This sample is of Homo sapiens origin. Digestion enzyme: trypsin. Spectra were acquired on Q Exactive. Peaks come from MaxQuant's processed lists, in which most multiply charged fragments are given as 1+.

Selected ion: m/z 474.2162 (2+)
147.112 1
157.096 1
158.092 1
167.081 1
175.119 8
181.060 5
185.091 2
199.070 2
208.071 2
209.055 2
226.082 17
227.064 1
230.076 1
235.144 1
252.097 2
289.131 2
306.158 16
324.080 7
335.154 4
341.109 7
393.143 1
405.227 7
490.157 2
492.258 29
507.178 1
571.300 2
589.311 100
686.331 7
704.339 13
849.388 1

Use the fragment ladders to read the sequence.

The precursor, m/z 474.2162 with charge state 2+, has neutral mass 946.418 Da.

The y ladder begins at 19.018 (water plus a proton) and is read from the C-terminus:
y1 175.119: +156.101 = R
y2 306.158: +131.039 = M
y3 405.227: +99.069 = V
y4 492.258: +87.031 = S
y5 589.311: +97.053 = P
y6 704.339: +115.028 = D
From the final y ion to the whole peptide (MH+): 243.09 = a gap that may be D + Q, or E + N, or G + W (this step gives no order)

These steps get as far as [243.09]DPSVMR, leaving the gaps open.

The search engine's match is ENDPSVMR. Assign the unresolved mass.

- EN: calculated 243.086, observed 243.09
Its calculated mass is 946.418 Da, and the precursor gives 946.418.

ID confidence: secure, 99%
Matched peaks: {"y1": 175.119, "y2": 306.158, "y3": 405.227, "y4": 492.258, "y5": 589.311, "y6": 704.339, "y1-NH3": 158.092, "y2-NH3": 289.131, "y5-H2O": 571.300, "y6-H2O": 686.331, "b2-H2O": 226.082, "b2-NH3": 227.064, "b3-H2O": 341.109, "internal PS-CO": 157.096, "internal PS-H2O": 167.081, "internal PS": 185.091, "internal ND": 230.076}